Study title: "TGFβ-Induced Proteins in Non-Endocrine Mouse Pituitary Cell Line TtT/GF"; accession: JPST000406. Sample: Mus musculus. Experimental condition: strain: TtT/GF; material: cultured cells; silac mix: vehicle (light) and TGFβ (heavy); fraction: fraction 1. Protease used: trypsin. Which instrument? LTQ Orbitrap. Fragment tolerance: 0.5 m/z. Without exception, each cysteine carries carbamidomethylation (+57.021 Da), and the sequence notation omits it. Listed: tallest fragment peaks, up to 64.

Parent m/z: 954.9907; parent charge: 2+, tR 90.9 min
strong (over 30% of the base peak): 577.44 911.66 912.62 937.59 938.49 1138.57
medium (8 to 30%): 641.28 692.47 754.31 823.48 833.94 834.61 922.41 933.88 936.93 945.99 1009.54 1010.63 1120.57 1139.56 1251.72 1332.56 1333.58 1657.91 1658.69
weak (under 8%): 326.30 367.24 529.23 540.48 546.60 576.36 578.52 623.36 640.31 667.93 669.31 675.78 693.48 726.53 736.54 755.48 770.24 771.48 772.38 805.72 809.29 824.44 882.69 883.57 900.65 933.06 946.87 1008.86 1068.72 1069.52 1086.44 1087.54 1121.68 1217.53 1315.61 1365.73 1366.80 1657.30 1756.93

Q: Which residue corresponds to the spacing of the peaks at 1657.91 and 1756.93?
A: gap=99.02; residue=valine (V); residue mass=99.07

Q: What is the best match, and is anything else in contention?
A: LEGPFNIESVMDPIDVK[Label:13C(6)]
Confidence: 99%

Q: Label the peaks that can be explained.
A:
* 367.24 = y3 +DVK[Label:13C(6)]
* 577.44 = y5 +PI
* 692.47 = y6 +D
* 823.48 = y7 +M
* 922.41 = y8 +V
* 1009.54 = y9 +S
* 1138.57 = y10 +E
* 1251.72 = y11 +I
* 1365.73 = y12 +N
* 833.94 = y15^2 +GPF
* 771.48 = b7
* 1217.53 = b11
* 1332.56 = b12 +D
* 1657.91 = b15 +PID
* 1756.93 = b16 +V
* 1120.57 = y10-H2O
* 640.31 = b6-H2O
* 641.28 = b6-NH3
* 754.31 = b7-NH3
* 883.57 = b8-NH3
* 1068.72 = b10-H2O
* 1069.52 = b10-NH3
* 1315.61 = b12-NH3
* 945.99 = prec-H2O^2
* 578.52 = y5 iso1
* 693.48 = y6 iso1
* 755.48 = b7-NH3 iso1
* 824.44 = y7 iso1
* 1010.63 = y9 iso1
* 1139.56 = y10 iso1
* 1333.58 = b12 iso1
* 1366.80 = y12 iso1

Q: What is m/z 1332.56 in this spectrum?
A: The ion observed at m/z 1332.56 is b12. It represents the first 12 residues (LEGPFNIESVMD), charge 1+.

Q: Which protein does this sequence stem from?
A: Glypican-4 (Gpc4, P51655), residues 302 to 318 (other genes whose proteins hold it: 1).